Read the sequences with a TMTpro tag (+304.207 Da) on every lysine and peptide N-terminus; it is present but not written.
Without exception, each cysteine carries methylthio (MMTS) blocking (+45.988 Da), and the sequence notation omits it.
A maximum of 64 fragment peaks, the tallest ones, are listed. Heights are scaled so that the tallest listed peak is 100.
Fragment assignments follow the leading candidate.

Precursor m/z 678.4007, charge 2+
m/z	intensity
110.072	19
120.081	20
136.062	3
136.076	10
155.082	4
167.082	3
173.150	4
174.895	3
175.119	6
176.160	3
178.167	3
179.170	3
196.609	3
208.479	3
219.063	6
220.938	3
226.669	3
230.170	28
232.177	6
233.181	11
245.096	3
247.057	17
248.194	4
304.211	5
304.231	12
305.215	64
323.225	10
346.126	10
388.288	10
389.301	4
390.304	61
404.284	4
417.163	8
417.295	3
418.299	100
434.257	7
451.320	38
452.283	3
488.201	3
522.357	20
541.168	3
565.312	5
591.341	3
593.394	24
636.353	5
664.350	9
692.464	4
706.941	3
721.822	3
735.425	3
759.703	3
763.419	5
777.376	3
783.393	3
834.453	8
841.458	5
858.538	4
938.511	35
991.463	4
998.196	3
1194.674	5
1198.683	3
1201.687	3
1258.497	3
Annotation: y1+ +K at 451.320, y2+ +A at 522.357, y3+ +A at 593.394, y4+ +V at 692.464, y5+ +C at 841.458, y6+ +P at 938.511, b1+ +L at 418.299, b3+ +PC at 664.350, b4+ +V at 763.419, b5+ +A at 834.453, a1+ at 390.304, a3+ at 636.353, a4+ at 735.425, int PC-CO at 219.063, int PC at 247.057, int PCV at 346.126, int PCVA at 417.163, int PCVAA at 488.201, tag ion at 305.215
Proposed peptide: LPCVAAK - 99%
Mods: only the fixed ones; Precursor error: -6.9 ppm; Intensity explained: 63%; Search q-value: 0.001; Taxon: Homo sapiens; Measured neutral mass: 1354.787 Da; Stretches of unproven order: none

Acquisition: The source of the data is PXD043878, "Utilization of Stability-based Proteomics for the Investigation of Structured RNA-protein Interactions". Organism of origin: Homo sapiens. Conditions of this sample: strain: LNCaP; material: nuclear lysate. Protease: trypsin. Instrument: Orbitrap Exploris 480; fragmentation: HCD.